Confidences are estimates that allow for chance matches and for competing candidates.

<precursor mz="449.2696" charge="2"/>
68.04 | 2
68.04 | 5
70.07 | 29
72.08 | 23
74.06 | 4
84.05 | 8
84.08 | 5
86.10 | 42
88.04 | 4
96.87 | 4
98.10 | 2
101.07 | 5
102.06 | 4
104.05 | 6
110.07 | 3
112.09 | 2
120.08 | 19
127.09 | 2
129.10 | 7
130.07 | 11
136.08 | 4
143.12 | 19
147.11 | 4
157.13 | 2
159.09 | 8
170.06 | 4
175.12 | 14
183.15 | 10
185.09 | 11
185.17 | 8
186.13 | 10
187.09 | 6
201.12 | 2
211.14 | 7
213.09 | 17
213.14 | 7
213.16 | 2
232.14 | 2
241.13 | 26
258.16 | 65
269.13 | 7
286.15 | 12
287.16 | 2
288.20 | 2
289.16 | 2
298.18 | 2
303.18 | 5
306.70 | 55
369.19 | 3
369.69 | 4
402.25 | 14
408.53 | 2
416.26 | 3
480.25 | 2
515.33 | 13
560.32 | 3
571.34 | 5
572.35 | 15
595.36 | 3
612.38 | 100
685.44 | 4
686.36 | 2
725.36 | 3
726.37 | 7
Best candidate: WVPLLNR - high
Elemental formula: C43H68N12O9
Explained intensity: 59%
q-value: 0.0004
Precursor neutral mass: 896.525 Da
Order not fixed by the main ion series: W1-V2
Peak labels: [(70.07, "immonium P"), (72.08, "immonium V"), (86.10, "immonium L/I"), (112.09, "immonium R-NH3"), (159.09, "immonium W"), (175.12, "y1"), (183.15, "internal PL-CO"), (211.14, "internal PL"), (258.16, "a2"), (286.15, "b2"), (289.16, "y2"), (298.18, "y5-NH3^2"), (306.70, "y5^2"), (402.25, "y3"), (515.33, "y4"), (595.36, "y5-NH3"), (612.38, "y5")]

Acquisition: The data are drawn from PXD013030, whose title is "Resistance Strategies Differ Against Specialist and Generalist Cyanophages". Experimental condition: organism: Synechococcus; treatment: cyanophage infection. The digestion used trypsin. MS2 spectra: HCD, acquired on Q Exactive.